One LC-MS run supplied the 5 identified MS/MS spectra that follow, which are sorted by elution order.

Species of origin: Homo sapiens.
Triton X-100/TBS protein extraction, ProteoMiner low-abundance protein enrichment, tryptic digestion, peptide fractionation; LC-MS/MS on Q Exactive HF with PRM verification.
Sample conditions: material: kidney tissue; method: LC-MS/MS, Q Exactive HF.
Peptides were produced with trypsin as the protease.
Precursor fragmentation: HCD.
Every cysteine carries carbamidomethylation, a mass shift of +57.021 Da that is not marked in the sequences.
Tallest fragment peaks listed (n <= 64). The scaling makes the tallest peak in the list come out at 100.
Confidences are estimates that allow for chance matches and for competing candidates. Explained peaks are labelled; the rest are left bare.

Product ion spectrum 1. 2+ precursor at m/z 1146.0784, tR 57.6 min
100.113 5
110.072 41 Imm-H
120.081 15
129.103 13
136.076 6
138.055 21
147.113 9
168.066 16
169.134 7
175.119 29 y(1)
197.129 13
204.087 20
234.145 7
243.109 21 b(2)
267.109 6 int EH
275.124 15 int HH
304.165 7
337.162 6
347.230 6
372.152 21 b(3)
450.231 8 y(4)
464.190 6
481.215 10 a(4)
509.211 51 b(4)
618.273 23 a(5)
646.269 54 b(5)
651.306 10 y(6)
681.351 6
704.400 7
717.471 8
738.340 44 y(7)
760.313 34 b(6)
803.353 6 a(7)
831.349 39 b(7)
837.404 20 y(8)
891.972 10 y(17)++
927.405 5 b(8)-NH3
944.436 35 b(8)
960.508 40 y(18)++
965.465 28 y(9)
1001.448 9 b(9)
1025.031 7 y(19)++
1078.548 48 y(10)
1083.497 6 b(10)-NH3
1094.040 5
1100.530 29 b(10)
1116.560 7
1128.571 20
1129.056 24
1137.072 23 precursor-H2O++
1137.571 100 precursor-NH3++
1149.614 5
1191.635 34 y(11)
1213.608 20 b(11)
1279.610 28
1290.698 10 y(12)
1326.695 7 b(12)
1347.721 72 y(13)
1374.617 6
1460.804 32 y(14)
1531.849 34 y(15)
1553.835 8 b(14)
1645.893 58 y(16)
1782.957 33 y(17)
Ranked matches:
- NQEHHNALGVILQVSSNSTSR | 99%
Precursor error: +0.4 ppm

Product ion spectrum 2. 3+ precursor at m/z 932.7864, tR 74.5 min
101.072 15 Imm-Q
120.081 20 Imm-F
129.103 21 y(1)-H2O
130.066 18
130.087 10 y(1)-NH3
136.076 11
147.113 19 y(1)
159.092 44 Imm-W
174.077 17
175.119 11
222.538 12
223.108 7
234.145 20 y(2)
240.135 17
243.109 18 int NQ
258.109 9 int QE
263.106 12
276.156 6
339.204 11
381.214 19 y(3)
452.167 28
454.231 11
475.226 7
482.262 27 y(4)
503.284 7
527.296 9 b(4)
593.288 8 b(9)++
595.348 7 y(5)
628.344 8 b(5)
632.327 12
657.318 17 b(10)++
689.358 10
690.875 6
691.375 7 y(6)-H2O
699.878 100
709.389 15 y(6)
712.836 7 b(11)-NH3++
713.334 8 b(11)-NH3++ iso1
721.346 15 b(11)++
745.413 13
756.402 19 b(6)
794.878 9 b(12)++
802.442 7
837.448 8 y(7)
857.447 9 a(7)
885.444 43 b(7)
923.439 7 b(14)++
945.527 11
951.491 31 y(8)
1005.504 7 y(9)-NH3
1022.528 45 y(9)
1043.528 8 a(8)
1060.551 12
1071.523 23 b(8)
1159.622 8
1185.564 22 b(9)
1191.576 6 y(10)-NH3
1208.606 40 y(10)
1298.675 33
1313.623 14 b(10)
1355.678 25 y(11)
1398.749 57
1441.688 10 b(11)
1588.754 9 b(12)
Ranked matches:
- LRQETQEWNQQFWANQNLTFSK | 99%
Precursor error: -1.5 ppm

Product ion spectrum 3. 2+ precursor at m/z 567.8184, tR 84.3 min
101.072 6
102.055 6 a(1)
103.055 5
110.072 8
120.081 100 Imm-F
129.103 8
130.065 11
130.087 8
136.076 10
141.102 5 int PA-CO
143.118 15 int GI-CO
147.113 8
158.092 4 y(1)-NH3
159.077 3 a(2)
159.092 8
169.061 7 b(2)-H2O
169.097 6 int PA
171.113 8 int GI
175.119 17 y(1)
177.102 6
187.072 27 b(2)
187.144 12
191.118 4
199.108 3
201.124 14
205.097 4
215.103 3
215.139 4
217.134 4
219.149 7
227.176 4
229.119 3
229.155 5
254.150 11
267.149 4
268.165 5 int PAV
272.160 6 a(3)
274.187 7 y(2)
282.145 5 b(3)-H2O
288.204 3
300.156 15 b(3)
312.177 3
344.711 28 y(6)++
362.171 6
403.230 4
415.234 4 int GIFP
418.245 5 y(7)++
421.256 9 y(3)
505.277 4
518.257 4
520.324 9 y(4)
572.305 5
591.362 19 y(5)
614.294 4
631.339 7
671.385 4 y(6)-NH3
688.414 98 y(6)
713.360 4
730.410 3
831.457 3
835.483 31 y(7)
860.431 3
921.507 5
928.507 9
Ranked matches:
- EGIFPAVFVR | 99%
Precursor error: -1.0 ppm

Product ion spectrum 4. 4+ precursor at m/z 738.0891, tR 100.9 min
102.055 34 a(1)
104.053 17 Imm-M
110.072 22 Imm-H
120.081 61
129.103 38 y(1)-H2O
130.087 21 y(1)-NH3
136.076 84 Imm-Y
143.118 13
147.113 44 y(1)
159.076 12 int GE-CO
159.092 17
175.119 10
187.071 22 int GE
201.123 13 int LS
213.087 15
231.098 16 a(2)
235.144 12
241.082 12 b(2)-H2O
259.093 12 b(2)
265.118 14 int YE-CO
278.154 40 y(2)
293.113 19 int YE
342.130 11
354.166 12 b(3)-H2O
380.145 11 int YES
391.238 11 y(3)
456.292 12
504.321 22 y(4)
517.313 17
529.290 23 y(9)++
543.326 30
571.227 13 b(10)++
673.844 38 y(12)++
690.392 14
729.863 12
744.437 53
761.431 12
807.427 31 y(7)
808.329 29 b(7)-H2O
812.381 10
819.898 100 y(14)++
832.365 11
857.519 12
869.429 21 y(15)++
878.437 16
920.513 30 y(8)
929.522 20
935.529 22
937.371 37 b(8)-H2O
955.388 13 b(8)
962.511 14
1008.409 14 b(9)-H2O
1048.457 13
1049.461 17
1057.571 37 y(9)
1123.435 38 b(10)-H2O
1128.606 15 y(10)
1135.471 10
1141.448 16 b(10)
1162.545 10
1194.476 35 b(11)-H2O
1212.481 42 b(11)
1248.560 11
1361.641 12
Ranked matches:
- EELMHGEEADAVYESMAHLSTDLLMK | 99%
Precursor error: +1.0 ppm

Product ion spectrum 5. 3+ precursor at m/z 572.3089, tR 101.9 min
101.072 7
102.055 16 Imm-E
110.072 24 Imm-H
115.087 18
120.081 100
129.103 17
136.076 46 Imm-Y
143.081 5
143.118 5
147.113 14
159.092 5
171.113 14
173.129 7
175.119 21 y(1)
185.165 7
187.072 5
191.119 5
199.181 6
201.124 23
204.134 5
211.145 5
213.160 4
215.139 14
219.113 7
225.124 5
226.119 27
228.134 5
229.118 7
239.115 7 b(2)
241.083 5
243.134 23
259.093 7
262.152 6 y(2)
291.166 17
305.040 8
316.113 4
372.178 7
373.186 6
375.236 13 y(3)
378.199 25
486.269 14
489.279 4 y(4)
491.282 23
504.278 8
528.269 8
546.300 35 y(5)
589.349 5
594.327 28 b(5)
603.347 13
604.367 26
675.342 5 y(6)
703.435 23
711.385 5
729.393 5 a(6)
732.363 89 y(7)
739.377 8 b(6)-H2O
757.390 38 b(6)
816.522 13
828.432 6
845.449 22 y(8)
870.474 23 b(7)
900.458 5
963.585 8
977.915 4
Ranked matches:
- HTLLEYLLGEGNLSR | 99%
Precursor error: -0.1 ppm